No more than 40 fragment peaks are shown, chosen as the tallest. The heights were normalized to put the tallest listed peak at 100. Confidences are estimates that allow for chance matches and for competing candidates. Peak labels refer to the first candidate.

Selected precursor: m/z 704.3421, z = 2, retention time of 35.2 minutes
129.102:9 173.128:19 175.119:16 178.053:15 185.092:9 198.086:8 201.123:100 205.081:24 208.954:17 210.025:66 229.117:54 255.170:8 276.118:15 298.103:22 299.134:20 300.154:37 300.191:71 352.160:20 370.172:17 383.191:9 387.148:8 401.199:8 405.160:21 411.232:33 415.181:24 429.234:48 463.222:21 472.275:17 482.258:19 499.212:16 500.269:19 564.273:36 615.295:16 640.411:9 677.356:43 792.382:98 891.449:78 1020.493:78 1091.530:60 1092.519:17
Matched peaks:
175.119 → y1
463.222 → y5
564.273 → y6
677.356 → y7
792.382 → y8
891.449 → y9
1020.493 → y10
1091.530 → y11
198.086 → b3-18
299.134 → b4-18
370.172 → b5-18
499.212 → b6-18
201.123 → internal EV-28
229.117 → internal EV
276.118 → internal TSS
300.154 → internal AEV
401.199 → internal TAEV
415.181 → internal AEVD
429.234 → internal VDLT
Possible sequences:
1. GGTTAEVDLTSSGGR: high
Molecular formula: C55H94N18O25
Calculated mass: 1406.6638 Da
Matched intensity: 63%
Cleavages seen: 8 of 14
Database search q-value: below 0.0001
Protein: DUF4097 domain-containing protein (RAM_32345, A0A9R0P267)
Protein's organism: Amycolatopsis mediterranei
Observed mass: 1406.670 Da
Residues the ladder does not order: G1-T4, S11-G14

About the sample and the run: Sample: Amycolatopsis mediterranei S699. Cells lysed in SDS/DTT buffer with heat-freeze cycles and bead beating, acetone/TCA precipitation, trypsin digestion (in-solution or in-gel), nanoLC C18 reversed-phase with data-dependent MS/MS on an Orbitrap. The sample: material: cells. Enzyme used for proteolysis: trypsin. MS/MS acquired on Q Exactive.